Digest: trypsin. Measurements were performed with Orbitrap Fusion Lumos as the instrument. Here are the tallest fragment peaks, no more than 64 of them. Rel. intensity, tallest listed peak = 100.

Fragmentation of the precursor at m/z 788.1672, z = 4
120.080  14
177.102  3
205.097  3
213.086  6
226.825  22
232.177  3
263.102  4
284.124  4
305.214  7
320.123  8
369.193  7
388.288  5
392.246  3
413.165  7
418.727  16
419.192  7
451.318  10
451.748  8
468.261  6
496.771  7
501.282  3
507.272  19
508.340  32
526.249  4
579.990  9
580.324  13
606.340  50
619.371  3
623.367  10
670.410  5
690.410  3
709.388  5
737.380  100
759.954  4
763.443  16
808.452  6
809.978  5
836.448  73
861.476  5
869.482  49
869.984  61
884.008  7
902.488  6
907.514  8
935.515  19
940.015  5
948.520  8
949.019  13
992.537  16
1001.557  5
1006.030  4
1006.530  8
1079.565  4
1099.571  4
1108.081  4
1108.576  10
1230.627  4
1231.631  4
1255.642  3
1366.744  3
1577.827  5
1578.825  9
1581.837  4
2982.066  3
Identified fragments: y1+ 451.318; y2+ 508.340; y3+ 623.367; y6+ 907.514; y7++ 670.410; y9++ 763.443; y11++ 869.482; y11+++ 579.990; y13++ 948.520; y14++ 1006.030; y15++ 1079.565; y16++ 1108.081; b1+ 392.246; b2+ 507.272; b3+ 606.340; b4+ 737.380; b5+ 836.448; b6+ 935.515; b7+ 992.537; y16-NH3++ 1099.571; b19-NH3++ 1255.642; a4+ 709.388; a5+ 808.452; internal GF-CO 177.102; internal GF 205.097; internal PD 213.086; internal FD 263.102; internal GFD 320.123; internal VGFD 419.192; internal GEK[TMTpro] 619.371; internal GEK[TMTpro]A 690.410; internal PDGEK[TMTpro]A 902.488; imm(F) 120.080; tag ion 305.214; y11+++ isotope 580.324; y11++ isotope 869.984; y13++ isotope 949.019; y14++ isotope 1006.530; y16++ isotope 1108.576
Matches:
#1 [TMTpro]-SDVMVVGFDGTPDGEK[TMTpro]AVNDGK[TMTpro]: 99%
Modifications: a TMTpro tag on the N-terminus, a TMTpro tag on K16 and a TMTpro tag on K22; Monoisotopic mass: 3148.6532 Da; Mass error: -4.3 ppm; Explained intensity: 80%; Backbone bonds with an ion: 16 of 21; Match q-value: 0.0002; Measured neutral mass: 3148.640 Da; Order not shown by the fragments: G10-T11, P12-D13, G14-E15, A17-N19